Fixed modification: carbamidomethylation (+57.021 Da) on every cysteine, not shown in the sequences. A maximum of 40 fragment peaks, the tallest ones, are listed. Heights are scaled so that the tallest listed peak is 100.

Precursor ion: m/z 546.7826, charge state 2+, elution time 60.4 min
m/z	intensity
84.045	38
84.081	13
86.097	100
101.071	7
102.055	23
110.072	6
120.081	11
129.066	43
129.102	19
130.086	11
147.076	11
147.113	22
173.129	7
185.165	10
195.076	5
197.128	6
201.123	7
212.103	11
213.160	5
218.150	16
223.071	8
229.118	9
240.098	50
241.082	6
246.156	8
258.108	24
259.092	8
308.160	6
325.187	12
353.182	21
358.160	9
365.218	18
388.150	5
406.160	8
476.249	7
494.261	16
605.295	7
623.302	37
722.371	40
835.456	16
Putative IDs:
* EQIVEEFAK | 0.99
Elemental formula: C49H77N11O17 | Theoretical neutral mass: 1091.5499 Da | Precursor mass error: +0.7 ppm | Observed mass: 1091.551 Da | Residues the ladder does not order: E1-Q2
Marked peaks:
Imm-E-H2O	84.05
Imm-K-NH3	84.08
Imm-L/I	86.10
Imm-Q	101.07
a1	102.06
Imm-F	120.08
y1-H2O	129.10
y1-NH3	130.09
y1	147.11
IV-CO internal	185.17
y2-NH3	201.12
IV internal	213.16
y2	218.15
VE internal	229.12
b2-H2O	240.10
b2-NH3	241.08
b2	258.11
EE internal	259.09
b3-H2O	353.18
VEE internal	358.16
y3	365.22
EEF-H2O internal	388.15
EEF internal	406.16
y4-H2O	476.25
y4	494.26
y5-H2O	605.30
y5	623.30
y6	722.37
y7	835.46

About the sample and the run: The sample under study is from Dicentrarchus labrax. Sample details: material: liver; time: 85 days of feeding. The protein sample was treated with trypsin for digestion. Mass spectrometer: Q Exactive.